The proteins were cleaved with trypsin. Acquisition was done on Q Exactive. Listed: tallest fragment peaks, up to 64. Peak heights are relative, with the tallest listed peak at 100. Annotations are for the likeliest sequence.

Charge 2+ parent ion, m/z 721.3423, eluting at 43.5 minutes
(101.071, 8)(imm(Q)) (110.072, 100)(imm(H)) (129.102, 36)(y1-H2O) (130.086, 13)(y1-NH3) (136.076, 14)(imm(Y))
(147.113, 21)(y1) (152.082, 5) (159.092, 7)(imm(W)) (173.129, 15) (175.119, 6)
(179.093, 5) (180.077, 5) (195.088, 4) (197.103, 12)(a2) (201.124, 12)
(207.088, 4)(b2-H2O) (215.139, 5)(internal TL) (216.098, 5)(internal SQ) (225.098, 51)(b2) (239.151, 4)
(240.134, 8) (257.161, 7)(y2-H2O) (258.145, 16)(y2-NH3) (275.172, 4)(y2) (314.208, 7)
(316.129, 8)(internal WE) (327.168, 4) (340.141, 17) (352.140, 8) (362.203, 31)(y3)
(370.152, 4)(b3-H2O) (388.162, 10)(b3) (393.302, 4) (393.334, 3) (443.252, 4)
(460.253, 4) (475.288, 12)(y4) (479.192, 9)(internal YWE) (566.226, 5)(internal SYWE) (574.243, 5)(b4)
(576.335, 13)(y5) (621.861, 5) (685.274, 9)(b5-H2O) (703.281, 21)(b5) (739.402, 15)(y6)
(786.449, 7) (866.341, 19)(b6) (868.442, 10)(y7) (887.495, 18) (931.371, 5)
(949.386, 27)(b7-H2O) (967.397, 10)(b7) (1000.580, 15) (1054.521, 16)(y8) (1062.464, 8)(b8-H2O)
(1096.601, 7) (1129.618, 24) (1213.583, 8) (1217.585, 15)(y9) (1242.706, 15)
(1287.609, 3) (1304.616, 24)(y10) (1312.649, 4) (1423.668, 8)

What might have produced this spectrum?
HSYWEYTLSQK, very strong
Apparently also in the isolation window: SLLELTGRPEVTK, charge 2, m/z 721.92; its peaks: 201.12 = b2 | 314.21 = b3 | 443.25 = b4 | 786.45 = y7 | 887.50 = y8 | 1000.58 = y9 | 1096.60 = b10 | 1129.62 = y10 | 1242.71 = y11